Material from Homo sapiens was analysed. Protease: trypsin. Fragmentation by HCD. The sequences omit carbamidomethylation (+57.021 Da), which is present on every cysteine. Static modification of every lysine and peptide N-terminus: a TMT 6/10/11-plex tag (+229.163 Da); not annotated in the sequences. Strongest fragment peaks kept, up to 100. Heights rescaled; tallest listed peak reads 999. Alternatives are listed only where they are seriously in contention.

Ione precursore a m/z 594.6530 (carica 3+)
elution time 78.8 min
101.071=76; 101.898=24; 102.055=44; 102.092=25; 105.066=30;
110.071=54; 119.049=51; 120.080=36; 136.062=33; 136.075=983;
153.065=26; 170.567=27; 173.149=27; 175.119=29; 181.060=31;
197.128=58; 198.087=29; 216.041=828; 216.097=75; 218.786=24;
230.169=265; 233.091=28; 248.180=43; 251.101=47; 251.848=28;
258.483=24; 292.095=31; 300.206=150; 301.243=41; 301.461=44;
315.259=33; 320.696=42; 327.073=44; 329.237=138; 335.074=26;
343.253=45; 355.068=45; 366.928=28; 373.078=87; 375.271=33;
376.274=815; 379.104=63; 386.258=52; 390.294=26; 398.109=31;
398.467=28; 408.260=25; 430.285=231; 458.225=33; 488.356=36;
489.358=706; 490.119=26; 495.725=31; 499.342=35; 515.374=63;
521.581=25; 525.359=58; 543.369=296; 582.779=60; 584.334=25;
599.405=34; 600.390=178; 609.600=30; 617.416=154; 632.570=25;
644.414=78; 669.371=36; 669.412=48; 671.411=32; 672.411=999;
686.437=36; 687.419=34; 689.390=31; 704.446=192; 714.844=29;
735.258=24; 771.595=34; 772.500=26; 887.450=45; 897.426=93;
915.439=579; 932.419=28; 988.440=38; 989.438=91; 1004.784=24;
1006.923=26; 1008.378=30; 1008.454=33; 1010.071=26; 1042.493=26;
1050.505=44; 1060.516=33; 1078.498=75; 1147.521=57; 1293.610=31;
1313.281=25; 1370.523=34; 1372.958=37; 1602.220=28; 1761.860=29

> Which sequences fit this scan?
VTIEY[+79.9663]YSQLK
Confidence in the match: 0.99

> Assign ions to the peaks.
- 376.274: y1
- 489.358: y2
- 617.416: y3
- 704.446: y4
- 329.237: b1
- 430.285: b2
- 543.369: b3
- 672.411: b4
- 915.439: b5
- 1078.498: b6
- 599.405: y3-H2O
- 600.390: y3-NH3
- 686.437: y4-H2O
- 687.419: y4-NH3
- 525.359: b3-H2O
- 897.426: b5-H2O
- 1147.521: b7-H2O
- 301.243: a1
- 515.374: a3
- 644.414: a4
- 887.450: a5
- 1050.505: a6
- 198.087: SQ-H2O internal
- 216.097: SQ internal
- 233.091: YS-H2O internal
- 251.101: YS internal
- 355.068: EY[+79.9663]-H2O internal
- 373.078: EY[+79.9663] internal
- 101.071: imm(Q)
- 102.055: imm(E)
- 136.075: imm(Y)
- 216.041: imm(Y(ph))
- 230.169: intact tag

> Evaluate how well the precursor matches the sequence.
Error in ppm: -2.6 (calculated m/z 594.6545).

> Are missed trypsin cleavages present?
No missed cleavages.

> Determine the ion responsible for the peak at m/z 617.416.
m/z: 617.416 | Ion: y3 | Description: the last 3 residues (QLK), charge 1+